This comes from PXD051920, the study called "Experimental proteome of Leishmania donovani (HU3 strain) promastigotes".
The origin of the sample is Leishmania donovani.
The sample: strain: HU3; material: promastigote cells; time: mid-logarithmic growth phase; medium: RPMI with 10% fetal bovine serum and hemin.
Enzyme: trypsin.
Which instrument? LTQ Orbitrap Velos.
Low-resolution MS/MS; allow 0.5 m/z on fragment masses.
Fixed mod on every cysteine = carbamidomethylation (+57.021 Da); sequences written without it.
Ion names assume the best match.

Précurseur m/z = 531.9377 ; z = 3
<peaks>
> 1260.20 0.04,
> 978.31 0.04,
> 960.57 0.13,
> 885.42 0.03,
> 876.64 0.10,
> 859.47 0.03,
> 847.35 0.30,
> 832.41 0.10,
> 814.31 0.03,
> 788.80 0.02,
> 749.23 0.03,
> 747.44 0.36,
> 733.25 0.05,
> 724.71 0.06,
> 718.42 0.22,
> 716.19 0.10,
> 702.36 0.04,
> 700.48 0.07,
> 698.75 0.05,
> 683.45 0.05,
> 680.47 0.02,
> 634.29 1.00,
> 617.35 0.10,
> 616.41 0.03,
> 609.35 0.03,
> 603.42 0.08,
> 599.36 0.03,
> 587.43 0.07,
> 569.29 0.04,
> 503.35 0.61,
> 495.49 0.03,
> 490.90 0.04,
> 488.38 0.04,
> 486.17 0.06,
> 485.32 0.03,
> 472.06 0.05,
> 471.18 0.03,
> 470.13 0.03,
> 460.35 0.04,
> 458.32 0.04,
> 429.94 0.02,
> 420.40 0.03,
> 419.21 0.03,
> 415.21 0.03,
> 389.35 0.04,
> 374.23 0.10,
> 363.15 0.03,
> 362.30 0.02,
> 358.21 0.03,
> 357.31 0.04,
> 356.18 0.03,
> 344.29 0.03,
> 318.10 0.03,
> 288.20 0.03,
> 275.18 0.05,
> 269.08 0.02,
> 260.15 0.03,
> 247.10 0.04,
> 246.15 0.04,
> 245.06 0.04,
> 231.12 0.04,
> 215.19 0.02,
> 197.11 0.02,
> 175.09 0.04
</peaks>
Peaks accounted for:
  634.29 y5
  503.35 y4
  747.44 y6
  847.35 b7
  718.42 b6
  960.57 b8
  617.35 b5
  876.64 y7
  716.19 b12-NH3^2
  374.23 y3 or y6^2
  260.15 b2
  485.32 y4-H2O
  616.41 y5-H2O
  599.36 b5-H2O
  859.47 y7-NH3
Putative peptide: MKDELTELMEQVK - 0.98
Modified residues: none; Molecular formula: C67H116N16O24S2; Precursor error: +7.7 ppm; Bond coverage: 6 of 12; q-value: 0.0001